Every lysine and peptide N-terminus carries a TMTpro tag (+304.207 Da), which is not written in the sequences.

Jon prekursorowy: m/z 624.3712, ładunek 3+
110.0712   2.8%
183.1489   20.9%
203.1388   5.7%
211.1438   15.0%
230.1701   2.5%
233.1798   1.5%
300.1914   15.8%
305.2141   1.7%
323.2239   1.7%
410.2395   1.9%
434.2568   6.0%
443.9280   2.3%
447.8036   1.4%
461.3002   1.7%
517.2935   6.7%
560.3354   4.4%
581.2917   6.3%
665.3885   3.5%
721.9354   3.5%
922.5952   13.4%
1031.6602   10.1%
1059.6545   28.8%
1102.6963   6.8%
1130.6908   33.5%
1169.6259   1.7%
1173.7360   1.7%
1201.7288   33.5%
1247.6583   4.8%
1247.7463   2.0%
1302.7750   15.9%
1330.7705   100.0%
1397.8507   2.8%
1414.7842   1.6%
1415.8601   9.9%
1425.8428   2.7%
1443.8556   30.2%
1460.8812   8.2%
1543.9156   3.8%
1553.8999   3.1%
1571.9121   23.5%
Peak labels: 203.1388 (y2); 300.1914 (y3); 922.5952 (b3); 1059.6545 (b4); 1130.6908 (b5); 1201.7288 (b6); 1330.7705 (b7); 1443.8556 (b8); 1571.9121 (b9); 410.2395 (y4-H2O); 1425.8428 (b8-H2O); 1553.8999 (b9-H2O); 1031.6602 (a4); 1102.6963 (a5); 1173.7360 (a6); 1302.7750 (a7); 1415.8601 (a8); 1543.9156 (a9); 183.1489 (internal PL-CO); 211.1438 (internal PL); 110.0712 (H immonium); 305.2141 (intact tag)
Candidate: KGQHAAEIQPLA [99%]
PTMs: only the fixed ones | Chemical formula: C71[13C]14H141N19[15N]4O23 | Organism: Mus musculus | Measured neutral mass: 1870.092 Da | Specificity: one end was not made by the enzyme

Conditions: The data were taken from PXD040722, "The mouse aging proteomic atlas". Sample origin: Mus musculus. Experimental condition: strain: C57BL/6J; genotype: wild type; mixed in run: ages 6, 15, 24 and 30 months. Digestion enzyme: trypsin. These spectra were measured on Orbitrap Fusion Lumos.